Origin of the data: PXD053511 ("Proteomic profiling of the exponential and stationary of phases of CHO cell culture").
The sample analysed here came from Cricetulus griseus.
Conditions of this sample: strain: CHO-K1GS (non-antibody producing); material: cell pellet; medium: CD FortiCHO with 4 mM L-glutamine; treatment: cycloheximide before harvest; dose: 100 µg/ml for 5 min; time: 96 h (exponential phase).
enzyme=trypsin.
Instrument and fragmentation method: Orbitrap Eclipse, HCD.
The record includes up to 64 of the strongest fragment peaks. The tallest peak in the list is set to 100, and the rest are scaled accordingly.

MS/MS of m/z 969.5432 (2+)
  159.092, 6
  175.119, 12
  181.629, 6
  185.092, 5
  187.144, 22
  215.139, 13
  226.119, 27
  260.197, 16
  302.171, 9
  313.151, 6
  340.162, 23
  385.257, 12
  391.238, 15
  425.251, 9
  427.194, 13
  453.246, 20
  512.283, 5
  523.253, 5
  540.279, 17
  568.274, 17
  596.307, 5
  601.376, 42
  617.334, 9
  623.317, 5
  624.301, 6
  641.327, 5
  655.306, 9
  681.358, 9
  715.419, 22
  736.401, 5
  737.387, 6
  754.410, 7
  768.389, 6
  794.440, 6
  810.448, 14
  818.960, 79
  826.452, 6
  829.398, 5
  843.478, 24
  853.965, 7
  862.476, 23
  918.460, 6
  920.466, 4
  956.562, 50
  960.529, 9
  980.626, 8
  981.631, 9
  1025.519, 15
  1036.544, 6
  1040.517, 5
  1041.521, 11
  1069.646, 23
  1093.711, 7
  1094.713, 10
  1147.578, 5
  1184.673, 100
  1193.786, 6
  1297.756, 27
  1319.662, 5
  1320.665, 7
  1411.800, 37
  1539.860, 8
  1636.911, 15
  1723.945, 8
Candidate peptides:
1. TISPQNIDILQNPLMIK	confident, 99%
Formula: C86H148N22O26S
Intensity explained: 77%
Backbone bonds with an ion: 13 of 16
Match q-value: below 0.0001
Source protein: Alpha-galactosidase (Naga, G3I0F7)
Precursor neutral mass: 1937.072 Da
Order taken from the database: T1-I2, P13-L14, I16-K17
Peak identities:
1184.673  y10
818.960  y14(2+)
956.562  y8
601.376  y5
1411.800  y12
226.119  PQ internal
1297.756  y11
843.478  y7
1069.646  y9
862.476  y15(2+)
340.162  PQN internal
187.144  a2
715.419  y6
453.246  PQNI internal
568.274  PQNID internal
260.197  y2
391.238  y3
1636.911  y14
810.448  y14-NH3(2+)
427.194  SPQN internal
215.139  b2
681.358  PQNIDI internal
302.171  b3
960.529  parent-H2O(2+)
1723.945  y15
1539.860  y13
853.965  y15-NH3(2+)
754.410  b7
624.301  b6-NH3
826.452  y7-NH3
313.151  SPQ internal
737.387  b7-NH3
185.092  SP internal
641.327  b6
623.317  b6-H2O
736.401  b7-H2O